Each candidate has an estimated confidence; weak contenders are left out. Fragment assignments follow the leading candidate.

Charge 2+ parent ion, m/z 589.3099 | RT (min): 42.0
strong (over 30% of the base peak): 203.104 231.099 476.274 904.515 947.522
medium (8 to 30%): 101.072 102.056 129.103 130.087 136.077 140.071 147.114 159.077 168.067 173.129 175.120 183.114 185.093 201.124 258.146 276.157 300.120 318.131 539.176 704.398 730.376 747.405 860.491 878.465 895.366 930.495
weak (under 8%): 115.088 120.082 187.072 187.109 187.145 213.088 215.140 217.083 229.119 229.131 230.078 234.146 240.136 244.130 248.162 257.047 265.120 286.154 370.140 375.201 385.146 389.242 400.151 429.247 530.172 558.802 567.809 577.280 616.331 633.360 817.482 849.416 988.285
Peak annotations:
ion	m/z
immonium E	102.056
y1-H2O	129.103
y1-NH3	130.087
y1	147.114
SL-CO internal	173.129
SL-H2O internal	183.114
SL internal	201.124
a2	203.104
b2-H2O	213.088
ES internal	217.083
b2	231.099
y2-H2O	258.146
y2	276.157
b3-H2O	300.120
b3	318.131
y3	389.242
y4	476.274
y5-NH3	616.331
y5	633.360
y6-NH3	730.376
y6	747.405
y7	860.491
y8-NH3	930.495
y8	947.522
Hits: {"TESLNR(cit)SIEK": "95%"}
PTMs: citrullination on R6
Chemical formula: C48H84N14O20
Precursor error: +5.6 ppm
Bond coverage: 8 of 9
Protein: Lymphocyte-specific protein 1 (LSP1, P33241)
Location: 202-211
Organism: Homo sapiens

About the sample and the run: The sample was taken from Homo sapiens. Sample details: material: saliva; clinical group: healthy; fraction: 6. Digestion protease: trypsin. The data were collected using HCD fragmentation.